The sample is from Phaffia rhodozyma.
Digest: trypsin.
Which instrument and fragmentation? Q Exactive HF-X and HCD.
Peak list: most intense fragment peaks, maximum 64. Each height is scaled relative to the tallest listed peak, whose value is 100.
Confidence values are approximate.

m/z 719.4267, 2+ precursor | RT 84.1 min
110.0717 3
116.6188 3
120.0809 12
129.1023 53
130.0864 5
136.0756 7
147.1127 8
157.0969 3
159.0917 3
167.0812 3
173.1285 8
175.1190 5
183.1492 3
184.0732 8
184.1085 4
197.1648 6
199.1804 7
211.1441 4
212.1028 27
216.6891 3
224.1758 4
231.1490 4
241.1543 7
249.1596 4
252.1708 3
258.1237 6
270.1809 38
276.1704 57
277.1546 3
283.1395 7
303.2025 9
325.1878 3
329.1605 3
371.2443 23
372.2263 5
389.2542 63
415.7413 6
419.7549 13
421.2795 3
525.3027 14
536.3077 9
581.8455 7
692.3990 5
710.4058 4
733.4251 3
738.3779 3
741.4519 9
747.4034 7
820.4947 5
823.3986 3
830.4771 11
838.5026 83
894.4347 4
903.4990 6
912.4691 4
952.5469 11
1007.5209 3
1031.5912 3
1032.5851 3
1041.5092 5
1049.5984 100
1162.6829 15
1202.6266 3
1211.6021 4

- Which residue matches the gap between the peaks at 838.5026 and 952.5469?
  Subtraction gives 114.0443, which matches the residue mass of asparagine (N) (114.0429).

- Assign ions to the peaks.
  m/z 147.1127: y1+ +K
m/z 303.2025: y3+ +GV
m/z 741.4519: y7+
m/z 838.5026: y8+ +P
m/z 419.7549: y8++
m/z 952.5469: y9+ +N
m/z 1049.5984: y10+ +P
m/z 525.3027: y10++
m/z 1162.6829: y11+ +L
m/z 581.8455: y11++
m/z 276.1704: b2+ +FK
m/z 389.2542: b3+ +L
m/z 129.1023: y1-H2O+
m/z 130.0864: y1-NH3+
m/z 820.4947: y8-H2O+
m/z 1031.5912: y10-H2O+
m/z 371.2443: b3-H2O+
m/z 372.2263: b3-NH3+
m/z 157.0969: int GV
m/z 183.1492: int LP-CO
m/z 184.1085: int PN-CO
m/z 211.1441: int LP
m/z 212.1028: int PN
m/z 325.1878: int LPN
m/z 421.2795: int PPLL
m/z 536.3077: int PPLLD
m/z 120.0809: imm F

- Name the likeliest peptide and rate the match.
  1. FKLPNPPLLDGVK | high

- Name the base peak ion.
  The peak at m/z 1049.5984 is assigned to y10+, which represents the last 10 residues (PNPPLLDGVK), charge 1+.

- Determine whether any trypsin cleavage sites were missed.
  Yes, 1: after K2.

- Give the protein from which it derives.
  Elongation factor 3 (A0A0F7SH72), residues 653 to 665.

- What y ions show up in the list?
  y1, y3, y7, y8, y9, y10 and y11.